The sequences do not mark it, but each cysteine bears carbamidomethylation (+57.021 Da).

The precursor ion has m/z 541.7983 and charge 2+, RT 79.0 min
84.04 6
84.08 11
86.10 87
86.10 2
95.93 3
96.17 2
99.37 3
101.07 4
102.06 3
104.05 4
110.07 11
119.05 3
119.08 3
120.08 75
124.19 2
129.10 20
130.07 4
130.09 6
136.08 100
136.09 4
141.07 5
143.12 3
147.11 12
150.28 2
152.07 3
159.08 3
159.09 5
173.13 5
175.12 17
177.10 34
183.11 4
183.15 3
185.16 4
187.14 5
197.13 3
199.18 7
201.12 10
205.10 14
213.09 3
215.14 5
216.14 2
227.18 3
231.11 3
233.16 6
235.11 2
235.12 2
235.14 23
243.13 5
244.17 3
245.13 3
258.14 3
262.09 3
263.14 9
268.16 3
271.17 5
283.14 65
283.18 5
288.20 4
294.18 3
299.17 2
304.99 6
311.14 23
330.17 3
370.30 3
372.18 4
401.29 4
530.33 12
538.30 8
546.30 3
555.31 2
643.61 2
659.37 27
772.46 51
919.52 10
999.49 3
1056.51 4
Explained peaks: 136.08 imm Y | 86.10 imm L/I | 120.08 imm F | 283.14 a2+ | 772.46 y6+ | 659.37 y5+ | 311.14 b2+ | 175.12 y1+ | 530.33 y4+ | 919.52 y7+ | 199.18 int IL-CO | 84.04 imm E-H2O | 243.13 int IE | 215.14 int IE-CO | 271.17 y2-NH3+ | 288.20 y2+ | 401.29 y3+ | 372.18 int IEE | 227.18 int IL | 102.06 imm E
Suggested sequence: YFIEEILR (confidence 0.99)
Elemental formula: C52H79N11O14 | Calculated mass: 1081.5808 Da | Matched intensity: 63% | Observed mass: 1081.582 Da

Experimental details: The proteins were cleaved with trypsin. Instrument: Q Exactive HF-X (fragmentation by HCD).